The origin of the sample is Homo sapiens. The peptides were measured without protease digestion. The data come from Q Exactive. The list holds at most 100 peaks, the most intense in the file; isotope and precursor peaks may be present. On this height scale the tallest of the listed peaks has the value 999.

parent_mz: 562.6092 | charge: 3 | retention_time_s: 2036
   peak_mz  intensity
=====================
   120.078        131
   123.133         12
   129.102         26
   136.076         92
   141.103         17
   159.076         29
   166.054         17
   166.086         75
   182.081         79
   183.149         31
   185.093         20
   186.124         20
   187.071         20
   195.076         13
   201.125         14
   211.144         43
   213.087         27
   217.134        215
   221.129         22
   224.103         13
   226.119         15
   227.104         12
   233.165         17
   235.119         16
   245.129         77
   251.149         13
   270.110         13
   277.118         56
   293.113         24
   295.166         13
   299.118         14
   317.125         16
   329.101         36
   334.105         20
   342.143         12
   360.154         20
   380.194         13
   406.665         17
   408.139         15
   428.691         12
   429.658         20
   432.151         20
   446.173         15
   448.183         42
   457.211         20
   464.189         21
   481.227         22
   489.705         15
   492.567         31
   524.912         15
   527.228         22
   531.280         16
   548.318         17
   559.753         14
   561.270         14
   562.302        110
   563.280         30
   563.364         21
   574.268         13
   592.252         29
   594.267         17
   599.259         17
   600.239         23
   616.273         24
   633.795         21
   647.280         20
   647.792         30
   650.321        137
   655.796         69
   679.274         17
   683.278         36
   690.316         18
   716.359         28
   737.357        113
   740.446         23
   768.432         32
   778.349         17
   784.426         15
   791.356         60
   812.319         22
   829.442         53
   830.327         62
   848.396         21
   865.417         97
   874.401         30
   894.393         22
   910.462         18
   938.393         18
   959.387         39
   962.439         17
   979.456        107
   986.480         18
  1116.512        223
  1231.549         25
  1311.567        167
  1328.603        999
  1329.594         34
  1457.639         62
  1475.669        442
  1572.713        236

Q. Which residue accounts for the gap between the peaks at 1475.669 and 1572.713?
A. The step is 97.044; proline (P) has residue mass 97.053 and matches it.

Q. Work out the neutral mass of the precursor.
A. The value is 1684.806 Da, the product of (m/z − 1.00728) and 3.

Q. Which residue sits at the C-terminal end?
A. Y (tyrosine).

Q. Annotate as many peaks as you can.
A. y1 +Y at 182.081 | y5 at 650.321 | y6 +S at 737.357 | y7 +Q at 865.417 | y8 +N at 979.456 | y9 +H at 1116.512 | y10 +D at 1231.549 | y10^2 at 616.273 | y11 +P at 1328.603 | y12 +F at 1475.669 | y13 +P at 1572.713 | y13^3 at 524.912 | b2 +IP at 211.144 | y7-NH3 at 848.396 | y8-NH3 at 962.439 | y8-H2O^2 at 481.227 | y11-NH3 at 1311.567 | y11-H2O^2 at 655.796 | y12-H2O at 1457.639 | y13-NH3^2 at 778.349 | a2 at 183.149 | internal SP at 185.093 | internal PD at 213.087 | internal PF-CO at 217.134 | internal PF at 245.129 | internal FPD at 360.154 | internal PFPD at 457.211 | internal PDHN at 464.189 | internal PFPDH at 594.267 | internal PDHNQS at 679.274 | imm F at 120.078 | imm Y at 136.076

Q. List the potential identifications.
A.
1. IPFPDHNQSPRNTY (prob. 0.99)